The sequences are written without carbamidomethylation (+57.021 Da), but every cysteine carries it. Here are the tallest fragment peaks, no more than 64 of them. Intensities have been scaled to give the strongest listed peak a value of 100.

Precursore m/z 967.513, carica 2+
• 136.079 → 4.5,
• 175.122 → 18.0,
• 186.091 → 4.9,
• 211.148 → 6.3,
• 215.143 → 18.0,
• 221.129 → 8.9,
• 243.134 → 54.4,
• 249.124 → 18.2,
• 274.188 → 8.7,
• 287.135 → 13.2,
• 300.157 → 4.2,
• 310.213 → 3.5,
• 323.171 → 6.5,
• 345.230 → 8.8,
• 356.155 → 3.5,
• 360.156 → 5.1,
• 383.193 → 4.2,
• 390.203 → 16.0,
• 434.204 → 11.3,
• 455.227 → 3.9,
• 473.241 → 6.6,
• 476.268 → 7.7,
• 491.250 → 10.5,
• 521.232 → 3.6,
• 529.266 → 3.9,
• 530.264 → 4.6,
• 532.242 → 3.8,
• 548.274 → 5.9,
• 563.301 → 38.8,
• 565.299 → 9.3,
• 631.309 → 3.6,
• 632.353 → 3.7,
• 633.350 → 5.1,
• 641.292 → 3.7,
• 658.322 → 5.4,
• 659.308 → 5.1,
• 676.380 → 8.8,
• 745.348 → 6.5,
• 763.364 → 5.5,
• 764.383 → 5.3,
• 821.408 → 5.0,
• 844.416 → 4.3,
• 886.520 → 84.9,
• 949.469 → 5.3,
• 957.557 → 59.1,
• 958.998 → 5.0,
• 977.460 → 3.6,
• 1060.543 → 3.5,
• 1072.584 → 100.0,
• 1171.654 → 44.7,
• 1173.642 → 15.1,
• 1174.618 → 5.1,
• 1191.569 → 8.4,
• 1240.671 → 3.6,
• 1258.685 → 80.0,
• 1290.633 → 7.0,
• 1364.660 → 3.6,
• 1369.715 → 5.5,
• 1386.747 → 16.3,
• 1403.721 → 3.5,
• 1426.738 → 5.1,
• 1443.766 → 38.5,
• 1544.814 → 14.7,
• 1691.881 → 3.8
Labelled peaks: 274.188 (y2+ +VR) | 476.268 (y4+ +MA) | 563.301 (y5+ +S) | 676.380 (y6+ +I) | 886.520 (y8+ +PL) | 957.557 (y9+ +A) | 1072.584 (y10+ +D) | 1171.654 (y11+ +V) | 1258.685 (y12+ +S) | 1386.747 (y13+ +Q) | 1443.766 (y14+ +G) | 1544.814 (y15+ +T) | 1691.881 (y16+ +F) | 243.134 (b2+ +LE) | 390.203 (b3+ +F) | 491.250 (b4+ +T) | 548.274 (b5+ +G) | 763.364 (b7+ +QS) | 977.460 (b9+ +VD) | 1240.671 (y12-H2O+) | 1369.715 (y13-NH3+) | 1426.738 (y14-NH3+) | 473.241 (b4-H2O+) | 530.264 (b5-H2O+) | 658.322 (b6-H2O+) | 659.308 (b6-NH3+) | 745.348 (b7-H2O+) | 844.416 (b8-H2O+) | 949.469 (a9+) | 958.998 (prec-NH3++) | 186.091 (int(GQ)) | 211.148 (int(PL)) | 221.129 (int(FT-CO)) | 249.124 (int(FT)) | 287.135 (int(TGQ)) | 383.193 (int(VDAP)) | 434.204 (int(FTGQ))
Candidate: LEFTGQSVDAPLISMAVR
Conf.: 90%
Backbone bonds with an ion: 13 of 17
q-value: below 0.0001
Protein: Methionine import ATP-binding protein MetN (metN, Q7N8M2)
Position in protein: 271-288
Neutral mass: 1933.011 Da
Stretches of unproven order: L1-E2, P11-L12, M15-A16, V17-R18

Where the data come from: Species: Photorhabdus laumondii. Digestion of the proteins employed trypsin. Acquired on Q Exactive.